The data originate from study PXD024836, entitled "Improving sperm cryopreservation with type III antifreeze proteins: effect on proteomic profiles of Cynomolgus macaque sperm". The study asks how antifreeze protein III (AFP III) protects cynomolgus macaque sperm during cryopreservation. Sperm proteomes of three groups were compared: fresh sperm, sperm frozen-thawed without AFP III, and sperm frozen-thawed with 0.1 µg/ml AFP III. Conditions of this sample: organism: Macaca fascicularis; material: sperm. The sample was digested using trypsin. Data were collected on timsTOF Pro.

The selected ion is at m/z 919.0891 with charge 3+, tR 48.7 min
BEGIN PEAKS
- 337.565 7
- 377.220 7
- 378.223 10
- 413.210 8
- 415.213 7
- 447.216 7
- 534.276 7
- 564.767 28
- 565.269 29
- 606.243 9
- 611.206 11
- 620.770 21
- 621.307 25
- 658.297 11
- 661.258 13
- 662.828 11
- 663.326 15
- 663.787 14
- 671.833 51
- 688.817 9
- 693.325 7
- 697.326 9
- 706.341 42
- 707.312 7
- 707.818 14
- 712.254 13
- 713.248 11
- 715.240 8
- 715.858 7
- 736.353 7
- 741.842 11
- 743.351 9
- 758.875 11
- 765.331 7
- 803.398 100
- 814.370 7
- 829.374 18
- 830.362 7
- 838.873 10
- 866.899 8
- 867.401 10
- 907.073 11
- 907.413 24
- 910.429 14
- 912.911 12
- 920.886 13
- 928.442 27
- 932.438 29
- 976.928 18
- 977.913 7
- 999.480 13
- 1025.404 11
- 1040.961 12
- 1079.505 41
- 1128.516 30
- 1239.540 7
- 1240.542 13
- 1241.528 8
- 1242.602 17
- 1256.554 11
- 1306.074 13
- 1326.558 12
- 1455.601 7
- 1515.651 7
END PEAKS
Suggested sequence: AYHEQLSVAEITSSC[+57.0215]FEPNSQMVK
How sure: 99%
Molecular formula: C118H183N31O41S2
Cleavages seen: 12 of 23
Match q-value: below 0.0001
Precursor neutral mass: 2754.245 Da
Peak labels:
803.398	y7
671.833	b12^2+
706.341	b13-H2O^2+
1079.505	y9
1128.516	b10
565.269	b10^2+ 13C
932.438	y8
564.767	b10^2+
928.442	b8
621.307	b11^2+
976.928	b17^2+
829.374	b7
663.326	b12-NH3^2+
910.429	b8-H2O
663.787	y11^2+
999.480	b9
1326.558	y11
662.828	b12-H2O^2+
838.873	b15^2+
1239.540	y10
415.213	internal AEIT
830.362	b15-NH3^2+
377.220	y3
707.312	y12^2+
814.370	y14^2+